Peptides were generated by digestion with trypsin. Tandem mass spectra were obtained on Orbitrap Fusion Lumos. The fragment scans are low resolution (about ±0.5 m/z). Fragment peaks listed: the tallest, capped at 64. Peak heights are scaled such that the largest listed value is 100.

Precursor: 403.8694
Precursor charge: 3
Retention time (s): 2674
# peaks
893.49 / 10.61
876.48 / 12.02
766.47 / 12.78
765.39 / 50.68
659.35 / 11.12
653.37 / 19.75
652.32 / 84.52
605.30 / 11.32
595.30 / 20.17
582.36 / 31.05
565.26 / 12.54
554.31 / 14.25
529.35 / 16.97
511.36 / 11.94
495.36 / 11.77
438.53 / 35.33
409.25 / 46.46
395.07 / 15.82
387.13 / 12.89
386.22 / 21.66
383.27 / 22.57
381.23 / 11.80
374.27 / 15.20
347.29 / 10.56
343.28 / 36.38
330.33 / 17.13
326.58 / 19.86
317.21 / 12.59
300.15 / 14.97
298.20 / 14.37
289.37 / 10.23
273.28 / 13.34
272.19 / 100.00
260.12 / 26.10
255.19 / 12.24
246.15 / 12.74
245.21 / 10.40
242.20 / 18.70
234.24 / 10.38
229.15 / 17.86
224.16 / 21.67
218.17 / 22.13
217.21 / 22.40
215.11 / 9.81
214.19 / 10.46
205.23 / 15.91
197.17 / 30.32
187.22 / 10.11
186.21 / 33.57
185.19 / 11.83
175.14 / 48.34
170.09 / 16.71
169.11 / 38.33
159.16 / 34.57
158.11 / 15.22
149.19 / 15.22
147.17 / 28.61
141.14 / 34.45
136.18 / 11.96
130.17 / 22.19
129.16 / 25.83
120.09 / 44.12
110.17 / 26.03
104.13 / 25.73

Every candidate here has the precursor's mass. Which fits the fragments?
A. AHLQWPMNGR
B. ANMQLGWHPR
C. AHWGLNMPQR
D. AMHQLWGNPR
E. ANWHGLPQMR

B, namely ANMQLGWHPR.

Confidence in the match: almost certain, 99%
Ion assignments: Imm-M = 104.13; Imm-H = 110.17; a2 or y1-NH3 = 158.11; Imm-W = 159.16; b2-NH3 = 169.11; y1 = 175.14; b2 = 186.21; y3 2+ = 205.23; y2-NH3 = 255.19; y2 = 272.19; b3-NH3 = 300.15; b3 = 317.21; y6 2+ = 383.27; y3 = 409.25; y4 = 595.30; y5 = 652.32; y5 isotope = 653.37; y6 = 765.39; y6 isotope = 766.47; y7-NH3 = 876.48; y7 = 893.49